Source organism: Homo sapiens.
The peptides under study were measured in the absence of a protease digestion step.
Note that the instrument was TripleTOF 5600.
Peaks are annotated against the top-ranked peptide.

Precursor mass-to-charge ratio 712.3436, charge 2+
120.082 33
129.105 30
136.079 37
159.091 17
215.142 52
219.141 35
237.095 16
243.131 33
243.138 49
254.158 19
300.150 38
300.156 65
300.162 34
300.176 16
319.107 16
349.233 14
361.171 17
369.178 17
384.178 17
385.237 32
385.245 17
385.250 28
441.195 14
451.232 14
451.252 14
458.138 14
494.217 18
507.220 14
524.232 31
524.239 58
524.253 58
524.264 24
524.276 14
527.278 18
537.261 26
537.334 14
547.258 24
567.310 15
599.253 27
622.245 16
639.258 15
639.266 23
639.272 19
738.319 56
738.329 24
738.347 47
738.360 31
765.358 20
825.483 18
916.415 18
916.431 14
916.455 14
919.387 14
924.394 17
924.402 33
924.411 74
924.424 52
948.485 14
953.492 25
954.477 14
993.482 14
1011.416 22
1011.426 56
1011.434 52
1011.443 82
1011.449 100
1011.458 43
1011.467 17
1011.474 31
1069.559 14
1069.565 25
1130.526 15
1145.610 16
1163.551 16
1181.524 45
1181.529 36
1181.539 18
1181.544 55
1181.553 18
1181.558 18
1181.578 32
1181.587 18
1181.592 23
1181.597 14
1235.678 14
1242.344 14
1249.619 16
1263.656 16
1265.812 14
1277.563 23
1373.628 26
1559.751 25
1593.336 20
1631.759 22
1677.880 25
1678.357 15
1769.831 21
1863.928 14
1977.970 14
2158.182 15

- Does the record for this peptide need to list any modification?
  No, none.

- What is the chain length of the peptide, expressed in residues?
  12 residues long.

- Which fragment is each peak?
  y_4 (524.253) | y_5 +D (639.272) | y_6 +V (738.347) | y_7 +W (924.424) | y_8 +S (1011.449) | y_10 +GL (1181.558) | b_2 +LE (243.131) | b_3 +G (300.156) | y_4-NH3 (507.220) | y_5-NH3 (622.245) | y_10-H2O (1163.551) | a_2 (215.142) | immonium W (159.091)

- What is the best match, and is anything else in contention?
  1. LEGLSWVDYGER (confidence 0.99)

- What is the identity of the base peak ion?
  The identity of the m/z 1011.449 peak is y_8: the last 8 residues (SWVDYGER), charge 1+.

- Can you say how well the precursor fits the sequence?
  The computed m/z is 712.3462; the error is therefore -3.7 ppm.